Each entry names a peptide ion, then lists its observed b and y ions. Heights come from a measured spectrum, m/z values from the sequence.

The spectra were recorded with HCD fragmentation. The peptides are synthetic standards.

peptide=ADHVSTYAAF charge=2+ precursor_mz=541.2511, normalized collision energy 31
166.086|100 (y1)
237.123|40 (y2)
308.160|2 (y3)
324.130|15 (b3)
387.674|4 (b7++)
423.199|23 (b4)
510.231|8 (b5)
611.278|10 (b6)
659.304|2 (y6)
774.342|23 (b7)
845.379|52 (b8)
916.416|21 (b9)

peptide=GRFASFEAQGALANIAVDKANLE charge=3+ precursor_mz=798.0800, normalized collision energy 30
148.060|33 (y1)
261.145|35 (y2)
433.711|8 (b8++)
497.741|23 (b9++)
526.251|79 (b10++)
561.770|73 (b11++)
574.320|11 (y5)
618.312|24 (b12++)
653.831|10 (b13++)
689.346|32 (y6)
710.852|22 (b14++)
767.394|47 (b15++)
788.415|35 (y7)
795.378|24 (b7)
859.452|100 (y8)
866.416|23 (b8)
972.536|24 (y9)
994.474|27 (b9)
1009.526|8 (b20++)
1066.548|28 (b21++)
1086.579|29 (y10)
1122.533|50 (b11)
1157.616|17 (y11)
1235.617|15 (b12)
1306.654|14 (b13)
1420.697|7 (b14)

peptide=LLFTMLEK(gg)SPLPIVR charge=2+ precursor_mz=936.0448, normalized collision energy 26
175.119|32 (y1)
227.175|17 (b2)
374.244|15 (b3)
484.324|76 (y4)
606.332|28 (b5)
633.382|13 (y10++)
694.461|59 (y6)
719.416|24 (b6)
749.427|32 (y12++)
781.493|100 (y7)
822.961|56 (y13++)
848.459|19 (b7)
879.503|30 (y14++)
1023.631|63 (y8)
1090.597|51 (b8)
1152.674|61 (y9)
1177.629|24 (b9)
1265.758|46 (y10)
1387.765|21 (b11)
1396.798|24 (y11)

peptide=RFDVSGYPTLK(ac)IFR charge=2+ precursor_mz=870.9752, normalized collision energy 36
175.119|53 (y1)
304.177|13 (b2)
322.187|17 (y2)
413.198|2 (b7++)
419.204|100 (b3)
435.271|7 (y3)
512.248|2 (b9++)
518.272|10 (b4)
605.304|4 (b5)
605.377|5 (y4)
653.843|2 (b11++)
662.326|12 (b6)
718.461|5 (y5)
819.509|5 (y6)
825.389|41 (b7)
916.561|50 (y7)
1023.489|17 (b9)
1079.625|10 (y8)
1223.678|41 (y10)
1306.679|23 (b11)
1322.747|73 (y11)
1419.763|8 (b12)
1437.774|21 (y12)
1566.832|5 (b13)
1584.842|18 (y13)

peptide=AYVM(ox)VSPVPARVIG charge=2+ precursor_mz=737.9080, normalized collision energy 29
189.123|2 (y2)
235.108|34 (b2)
334.176|27 (b3)
444.293|3 (y4)
448.272|1 (y9++)
481.212|41 (b4)
515.330|2 (y5)
571.324|2 (y11++)
580.280|14 (b5)
594.316|4 (b11++)
612.383|54 (y6)
620.858|3 (y12++)
643.850|4 (b12++)
667.312|10 (b6)
700.392|2 (b13++)
711.451|3 (y7)
764.365|2 (b7)
808.504|100 (y8)
863.433|4 (b8)
895.536|97 (y9)
994.604|39 (y10)
1141.640|15 (y11)
1240.708|3 (y12)
1286.693|1 (b12)

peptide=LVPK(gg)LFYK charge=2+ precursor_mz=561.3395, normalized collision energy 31
147.113|6 (y1)
213.160|10 (b2)
310.176|3 (y2)
455.263|100 (y6++)
457.245|2 (y3)
504.797|1 (y7++)
570.329|5 (y4)
812.466|3 (y5)
909.519|64 (y6)

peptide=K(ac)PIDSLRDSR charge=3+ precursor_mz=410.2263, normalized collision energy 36
175.119|10 (y1)
262.151|100 (y2)
268.166|1 (b2)
367.201|40 (y6++)
377.178|3 (y3)
424.715|14 (y7++)
481.257|22 (y8++)
529.783|39 (y9++)

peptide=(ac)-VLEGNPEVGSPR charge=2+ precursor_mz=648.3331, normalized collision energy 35
175.119|12 (y1)
255.170|38 (b2)
272.172|17 (y2)
359.204|7 (y3)
371.198|17 (y7++)
384.213|14 (b3)
416.225|36 (y4)
441.234|5 (b4)
515.294|30 (y5)
555.277|1 (b5)
644.336|8 (y6)
741.389|100 (y7)
855.432|13 (y8)
912.453|54 (y9)
1024.495|4 (b10)
1041.496|21 (y10)
1154.580|4 (y11)

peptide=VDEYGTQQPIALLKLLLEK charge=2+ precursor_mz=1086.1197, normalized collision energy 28
147.113|15 (y1)
215.103|18 (b2)
276.155|15 (y2)
344.145|31 (b3)
389.239|22 (y3)
502.324|9 (y4)
507.209|5 (b4)
615.408|17 (y5)
665.278|7 (b6)
743.503|22 (y6)
793.336|8 (b7)
833.019|20 (y15++)
914.551|14 (y16++)
921.395|30 (b8)
969.671|15 (y8)
979.072|14 (y17++)
1040.708|19 (y9)
1153.792|6 (y10)
1250.845|100 (y11)
1378.903|20 (y12)

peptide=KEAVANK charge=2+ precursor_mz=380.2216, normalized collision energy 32
147.113|65 (y1)
258.145|23 (b2)
261.156|96 (y2)
329.182|19 (b3)
332.193|100 (y3)
428.250|19 (b4)
431.261|27 (y4)
499.287|12 (b5)
502.298|65 (y5)
613.330|23 (b6)
631.341|81 (y6)